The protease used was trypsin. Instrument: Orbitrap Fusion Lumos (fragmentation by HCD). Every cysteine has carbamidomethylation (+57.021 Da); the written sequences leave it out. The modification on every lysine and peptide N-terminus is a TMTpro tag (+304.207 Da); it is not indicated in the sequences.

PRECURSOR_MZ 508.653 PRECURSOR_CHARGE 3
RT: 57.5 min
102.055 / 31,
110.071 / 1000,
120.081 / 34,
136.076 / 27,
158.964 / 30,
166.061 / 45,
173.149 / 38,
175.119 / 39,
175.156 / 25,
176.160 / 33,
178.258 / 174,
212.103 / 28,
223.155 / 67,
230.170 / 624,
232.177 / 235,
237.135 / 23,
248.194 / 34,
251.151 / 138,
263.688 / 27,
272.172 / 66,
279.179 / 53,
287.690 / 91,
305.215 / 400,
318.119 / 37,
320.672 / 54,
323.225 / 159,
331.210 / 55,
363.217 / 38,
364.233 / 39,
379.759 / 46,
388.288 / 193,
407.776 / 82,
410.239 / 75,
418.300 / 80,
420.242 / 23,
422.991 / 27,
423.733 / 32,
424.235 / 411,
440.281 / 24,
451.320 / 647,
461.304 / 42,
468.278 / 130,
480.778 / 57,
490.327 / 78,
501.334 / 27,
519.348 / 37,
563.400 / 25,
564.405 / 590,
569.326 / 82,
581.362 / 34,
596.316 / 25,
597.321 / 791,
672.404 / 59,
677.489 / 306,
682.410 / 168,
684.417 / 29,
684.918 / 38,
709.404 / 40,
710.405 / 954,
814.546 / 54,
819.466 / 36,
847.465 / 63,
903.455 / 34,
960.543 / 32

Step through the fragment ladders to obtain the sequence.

The precursor ion (m/z 508.653, charge 3+) has a neutral mass of 1522.937 Da.

Starting from water plus a proton (19.018), the y series reads from the C-terminus:
y1 451.320: +432.302 = K(+304.21)
y2 564.405: +113.085 = L/I
y3 677.489: +113.084 = L/I
y4 814.546: +137.057 = H
Going from the last y ion to the whole peptide (MH+): 709.40 = a gap (residues unknown)

b ions: N-terminus first, starting mass one proton (1.007):
b1 468.278: +467.271 = Y with the terminal +304.21
b2 597.321: +129.043 = E
b3 710.405: +113.084 = L/I
b4 847.465: +137.060 = H
b5 960.543: +113.078 = L/I
The last b ion falls 545.39 short of MH+ minus water, which corresponds to a mass that would fit K(+304.21) + L/I

YEIHLIK matches; calculated mass 1522.937 Da. The ladders do not distinguish L from I.

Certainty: very high, 99%
Peak annotations: 102.06 = imm(E), 110.07 = imm(H), 136.08 = imm(Y), 223.16 = int(IH-CO), 251.15 = int(IH), 305.22 = cleaved tag, 364.23 = int(IHL), 407.78 = y4++, 424.24 = b4++, 440.28 = a1, 451.32 = y1, 468.28 = b1, 480.78 = b5++, 564.41 = y2, 569.33 = a2, 597.32 = b2, 677.49 = y3, 682.41 = a3, 710.41 = b3, 814.55 = y4, 819.47 = a4, 847.47 = b4, 960.54 = b5